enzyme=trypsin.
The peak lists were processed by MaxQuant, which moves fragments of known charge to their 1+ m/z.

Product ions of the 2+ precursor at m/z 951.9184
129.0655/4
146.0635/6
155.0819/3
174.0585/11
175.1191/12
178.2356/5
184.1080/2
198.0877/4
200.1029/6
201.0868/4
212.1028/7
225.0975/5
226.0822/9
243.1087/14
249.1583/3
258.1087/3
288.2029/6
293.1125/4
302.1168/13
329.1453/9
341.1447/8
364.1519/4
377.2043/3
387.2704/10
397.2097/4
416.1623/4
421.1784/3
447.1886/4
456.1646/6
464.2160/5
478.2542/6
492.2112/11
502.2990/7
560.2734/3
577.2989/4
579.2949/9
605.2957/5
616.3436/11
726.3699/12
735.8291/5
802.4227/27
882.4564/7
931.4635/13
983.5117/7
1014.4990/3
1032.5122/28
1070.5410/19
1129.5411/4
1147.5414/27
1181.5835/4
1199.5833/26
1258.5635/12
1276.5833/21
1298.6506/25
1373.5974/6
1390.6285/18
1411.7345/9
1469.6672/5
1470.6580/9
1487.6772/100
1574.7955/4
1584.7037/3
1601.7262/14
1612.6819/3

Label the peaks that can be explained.
1487.6772 y12 | 1032.5122 y8 | 802.4227 y6 | 1147.5414 y9 | 1276.5833 y10 | 1390.6285 y11 | 243.1087 internal-QN | 1601.7262 y13 | 302.1168 b2 | 931.4635 y7 | 1258.5635 y10-H2O | 175.1191 y1 | 174.0585 b1 | 616.3436 y5 | 387.2704 y3 | 1470.6580 y12-NH3 | 329.1453 internal-NDV | 341.1447 internal-PNE | 212.1028 internal-NP | 502.2990 y4 | 288.2029 y2 | 146.0635 a1 | 1373.5974 y11-NH3 | 1469.6672 y12-H2O | 735.8291 y12-NH3²⁺ | 416.1623 b3 | 1584.7037 y13-NH3 | 1014.4990 y8-H2O | 184.1080 internal-NP-CO

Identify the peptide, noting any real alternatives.
[Acetyl]-MQNPNEDTEWNDVLR (99%)